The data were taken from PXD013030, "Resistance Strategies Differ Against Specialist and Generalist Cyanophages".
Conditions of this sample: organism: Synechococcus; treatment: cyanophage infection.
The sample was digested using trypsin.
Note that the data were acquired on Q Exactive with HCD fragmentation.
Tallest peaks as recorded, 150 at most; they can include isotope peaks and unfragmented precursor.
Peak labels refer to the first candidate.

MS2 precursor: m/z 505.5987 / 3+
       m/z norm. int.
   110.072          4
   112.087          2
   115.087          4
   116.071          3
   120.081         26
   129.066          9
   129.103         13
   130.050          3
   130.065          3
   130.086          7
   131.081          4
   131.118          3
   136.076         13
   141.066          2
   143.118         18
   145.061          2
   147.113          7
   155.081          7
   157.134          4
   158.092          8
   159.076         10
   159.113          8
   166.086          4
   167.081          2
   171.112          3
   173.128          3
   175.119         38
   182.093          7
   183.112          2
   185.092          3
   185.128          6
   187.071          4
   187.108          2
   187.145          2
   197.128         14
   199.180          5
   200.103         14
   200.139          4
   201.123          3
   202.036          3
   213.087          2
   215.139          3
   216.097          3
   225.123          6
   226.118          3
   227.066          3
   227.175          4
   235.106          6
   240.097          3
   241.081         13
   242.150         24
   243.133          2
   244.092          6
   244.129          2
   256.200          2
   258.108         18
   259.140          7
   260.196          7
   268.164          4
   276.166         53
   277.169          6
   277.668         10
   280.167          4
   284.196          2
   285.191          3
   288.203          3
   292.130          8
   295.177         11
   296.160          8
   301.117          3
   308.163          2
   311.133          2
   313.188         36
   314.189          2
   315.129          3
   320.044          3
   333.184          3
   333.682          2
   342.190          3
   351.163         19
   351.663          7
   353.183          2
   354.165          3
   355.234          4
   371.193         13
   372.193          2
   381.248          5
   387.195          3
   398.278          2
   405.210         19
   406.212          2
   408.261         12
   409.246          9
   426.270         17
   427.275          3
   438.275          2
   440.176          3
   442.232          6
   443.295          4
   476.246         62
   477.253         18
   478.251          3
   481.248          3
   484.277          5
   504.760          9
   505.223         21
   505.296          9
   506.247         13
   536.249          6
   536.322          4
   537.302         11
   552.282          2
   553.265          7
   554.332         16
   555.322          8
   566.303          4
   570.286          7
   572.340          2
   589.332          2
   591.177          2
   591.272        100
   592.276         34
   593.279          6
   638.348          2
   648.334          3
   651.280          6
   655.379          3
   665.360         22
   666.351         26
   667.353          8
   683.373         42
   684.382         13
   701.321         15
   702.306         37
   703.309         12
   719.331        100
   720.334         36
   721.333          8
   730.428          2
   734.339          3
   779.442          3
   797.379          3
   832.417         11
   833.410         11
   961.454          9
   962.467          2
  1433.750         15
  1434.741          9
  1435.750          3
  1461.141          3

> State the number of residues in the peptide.
Its length is 13 residues.

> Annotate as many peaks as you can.
175.119 (y1), 276.166 (y2), 405.210 (y3), 476.246 (y4), 591.272 (y5), 719.331 (y6), 832.417 (y7), 961.454 (y8), 200.103 (b2), 313.188 (b3), 426.270 (b4), 554.332 (b5), 683.373 (b6), 158.092 (y1-NH3), 259.140 (y2-NH3), 387.195 (y3-H2O), 701.321 (y6-H2O), 702.306 (y6-NH3), 351.163 (y6-H2O^2), 182.093 (b2-H2O), 295.177 (b3-H2O), 296.160 (b3-NH3), 408.261 (b4-H2O), 409.246 (b4-NH3), 536.322 (b5-H2O), 537.302 (b5-NH3), 665.360 (b6-H2O), 666.351 (b6-NH3), 285.191 (a3), 398.278 (a4), 655.379 (a6), 157.134 (int. AI-CO), 159.076 (int. DA-CO), 185.128 (int. AI), 187.071 (int. DA), 199.180 (int. IL-CO), 215.139 (int. EL-CO), 216.097 (int. QD-CO), 225.123 (int. EL-H2O), 227.175 (int. IL), 240.097 (int. QE-H2O), 242.150 (int. LQ), 243.133 (int. EL), 244.092 (int. QD), 258.108 (int. QE), 315.129 (int. QDA), 353.183 (int. LQE-H2O), 355.234 (int. ILQ), 371.193 (int. LQE), 484.277 (int. ILQE), 112.087 (imm. R-NH3), 277.169 (y2+i), 314.189 (b3+i), 351.663 (y6-H2O^2+i), 372.193 (int. LQE+i), 406.212 (y3+i), 427.275 (b4+i), 477.253 (y4+i), 592.276 (y5+i), 593.279 (y5+2i), 667.353 (b6-NH3+i), 684.382 (b6+i), 703.309 (y6-NH3+i), 720.334 (y6+i), 721.333 (y6+2i)

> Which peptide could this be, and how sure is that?
QAILQELQDAETR, confident, 99%

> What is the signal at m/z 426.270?
Assignment for m/z 426.270: b4, i.e. the first 4 residues (QAIL), charge 1+.

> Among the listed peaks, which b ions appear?
b2, b3, b4, b5 and b6.

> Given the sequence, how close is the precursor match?
Calculated m/z: 505.5985; error: +0.4 ppm.

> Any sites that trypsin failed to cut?
No site was missed.